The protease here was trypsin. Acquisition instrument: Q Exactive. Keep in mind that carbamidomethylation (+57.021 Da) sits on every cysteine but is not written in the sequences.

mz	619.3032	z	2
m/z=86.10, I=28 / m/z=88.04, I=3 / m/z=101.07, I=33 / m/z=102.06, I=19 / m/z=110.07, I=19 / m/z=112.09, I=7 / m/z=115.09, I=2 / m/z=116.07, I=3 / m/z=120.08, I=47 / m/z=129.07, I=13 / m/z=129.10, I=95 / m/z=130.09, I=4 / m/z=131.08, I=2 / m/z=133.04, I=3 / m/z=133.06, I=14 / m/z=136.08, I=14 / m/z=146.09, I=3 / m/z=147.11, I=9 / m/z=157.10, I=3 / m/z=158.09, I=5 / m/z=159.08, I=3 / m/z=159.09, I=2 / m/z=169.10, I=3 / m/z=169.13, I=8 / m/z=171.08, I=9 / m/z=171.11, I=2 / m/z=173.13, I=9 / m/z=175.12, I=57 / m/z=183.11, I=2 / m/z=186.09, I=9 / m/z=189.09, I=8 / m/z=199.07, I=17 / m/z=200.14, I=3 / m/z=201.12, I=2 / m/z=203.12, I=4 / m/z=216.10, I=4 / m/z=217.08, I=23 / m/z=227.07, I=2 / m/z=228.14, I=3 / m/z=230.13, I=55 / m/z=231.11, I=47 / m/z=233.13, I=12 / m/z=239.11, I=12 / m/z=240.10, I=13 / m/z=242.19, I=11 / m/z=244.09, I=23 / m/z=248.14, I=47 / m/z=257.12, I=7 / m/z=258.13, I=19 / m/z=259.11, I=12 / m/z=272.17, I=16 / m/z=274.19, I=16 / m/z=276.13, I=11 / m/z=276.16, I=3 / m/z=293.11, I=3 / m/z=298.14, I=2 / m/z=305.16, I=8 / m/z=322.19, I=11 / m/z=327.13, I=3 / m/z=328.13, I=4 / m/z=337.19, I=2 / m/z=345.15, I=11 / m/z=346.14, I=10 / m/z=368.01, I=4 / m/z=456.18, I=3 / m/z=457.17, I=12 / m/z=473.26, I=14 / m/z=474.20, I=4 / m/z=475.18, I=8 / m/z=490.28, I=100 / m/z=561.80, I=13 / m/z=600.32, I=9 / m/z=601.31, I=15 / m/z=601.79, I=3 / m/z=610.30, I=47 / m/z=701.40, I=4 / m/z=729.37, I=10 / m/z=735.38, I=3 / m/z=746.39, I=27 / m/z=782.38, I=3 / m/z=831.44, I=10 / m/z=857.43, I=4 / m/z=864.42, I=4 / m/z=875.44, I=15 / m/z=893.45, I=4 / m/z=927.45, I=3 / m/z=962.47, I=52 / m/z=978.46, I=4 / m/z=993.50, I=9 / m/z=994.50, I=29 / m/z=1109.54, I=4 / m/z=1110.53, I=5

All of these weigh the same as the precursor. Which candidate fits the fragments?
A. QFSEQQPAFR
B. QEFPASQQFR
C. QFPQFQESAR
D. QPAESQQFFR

Answer: A, QFSEQQPAFR. Number of matched b and y ions: 8 for A, 3 for B, 4 for C and 3 for D.

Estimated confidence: 99%
Assignments: y1+ at 175.12, y2+ at 322.19, y4+ at 490.28, y6+ at 746.39, y7+ at 875.44, y8+ at 962.47, y9+ at 1109.54, b2+ at 276.13, y1-NH3+ at 158.09, y2-NH3+ at 305.16, y4-NH3+ at 473.26, y5-NH3+ at 601.31, y6-NH3+ at 729.37, y7-H2O+ at 857.43, b2-H2O+ at 258.13, b2-NH3+ at 259.11, b3-NH3+ at 346.14, b4-H2O+ at 474.20, b4-NH3+ at 475.18, a1+ at 101.07, a2+ at 248.14, precursor-H2O++ at 610.30, PA internal at 169.10, SE-CO internal at 189.09, SE-H2O internal at 199.07, SE internal at 217.08, QQ internal at 257.12, Imm-E at 102.06, Imm-R-NH3 at 112.09, Imm-F at 120.08, y9+ iso1 at 1110.53